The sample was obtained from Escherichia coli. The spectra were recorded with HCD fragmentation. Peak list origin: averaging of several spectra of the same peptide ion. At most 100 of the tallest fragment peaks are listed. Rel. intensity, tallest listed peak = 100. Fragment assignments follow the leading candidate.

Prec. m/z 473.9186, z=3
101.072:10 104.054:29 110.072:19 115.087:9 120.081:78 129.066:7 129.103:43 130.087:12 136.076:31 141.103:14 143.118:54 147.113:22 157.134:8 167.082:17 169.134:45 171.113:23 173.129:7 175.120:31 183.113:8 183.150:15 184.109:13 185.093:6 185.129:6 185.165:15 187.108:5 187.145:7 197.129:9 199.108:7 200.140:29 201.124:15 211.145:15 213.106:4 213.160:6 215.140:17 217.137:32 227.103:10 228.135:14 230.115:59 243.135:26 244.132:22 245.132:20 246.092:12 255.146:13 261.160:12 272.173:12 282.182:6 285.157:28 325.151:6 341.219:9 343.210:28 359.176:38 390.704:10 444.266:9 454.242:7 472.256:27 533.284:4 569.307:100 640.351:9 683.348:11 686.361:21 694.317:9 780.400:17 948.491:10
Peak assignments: 175.120 [y1], 272.173 [y2], 343.210 [y3], 285.157 [y5++], 683.348 [y6], 780.400 [y7], 390.704 [y7++], 245.132 [b2], 359.176 [b3], 472.256 [b4], 569.307 [b5], 640.351 [b6], 948.491 [b9], 255.146 [y2-NH3], 454.242 [b4-H2O], 217.137 [a2], 444.266 [a4], 282.182 [int(LPA)], 104.054 [immonium M]
Proposed peptide: LMNLPAPNPEAPR
Probability correct: 0.99
Modified residues: none; Elemental formula: C62H102N18O18S; Share of listed intensity explained: 36%; Bonds covered: 11 of 12; Source protein: Acetyl-coenzyme A carboxylase carboxyl transferase subunit beta (accD, P0A9Q5); Location: 277-289